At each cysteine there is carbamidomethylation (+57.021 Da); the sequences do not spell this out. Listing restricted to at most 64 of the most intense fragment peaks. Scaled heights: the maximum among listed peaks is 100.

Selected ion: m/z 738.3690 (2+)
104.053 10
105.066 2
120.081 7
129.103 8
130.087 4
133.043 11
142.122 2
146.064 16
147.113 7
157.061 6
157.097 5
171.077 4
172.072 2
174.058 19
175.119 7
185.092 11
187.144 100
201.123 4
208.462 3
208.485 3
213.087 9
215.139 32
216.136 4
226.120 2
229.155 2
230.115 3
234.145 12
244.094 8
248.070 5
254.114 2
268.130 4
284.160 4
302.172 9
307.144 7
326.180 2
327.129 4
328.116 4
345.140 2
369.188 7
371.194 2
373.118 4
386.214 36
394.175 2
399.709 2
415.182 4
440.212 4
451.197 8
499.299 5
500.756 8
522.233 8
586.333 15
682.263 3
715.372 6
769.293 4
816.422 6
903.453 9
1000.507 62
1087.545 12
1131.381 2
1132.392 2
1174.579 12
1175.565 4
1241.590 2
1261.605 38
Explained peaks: 175.119 [y1]; 386.214 [y4]; 499.299 [y5]; 586.333 [y6]; 715.372 [y7]; 816.422 [y8]; 903.453 [y9]; 1000.507 [y10]; 500.756 [y10^2]; 1087.545 [y11]; 1174.579 [y12]; 1261.605 [y13]; 215.139 [b2]; 302.172 [b3]; 369.188 [y4-17]; 399.709 [y8-18^2]; 284.160 [b3-18]; 371.194 [b4-18]; 187.144 [a2]; 157.097 [int(SP-28)]; 185.092 [int(SP)]; 201.123 [int(IS)]; 415.182 [int(PSTE)]
Call: TISSSPSTESLPGGR, high
Mods: none; Elemental formula: C60H102N18O25; Theoretical neutral mass: 1474.7264 Da; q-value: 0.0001; Taxon: Felis catus; Neutral mass: 1474.723 Da

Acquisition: Sample origin: Felis catus. Conditions of this sample: material: brain tissue; health: healthy. Proteins were cut into peptides with trypsin. Spectra from Q Exactive HF, fragmentation method HCD.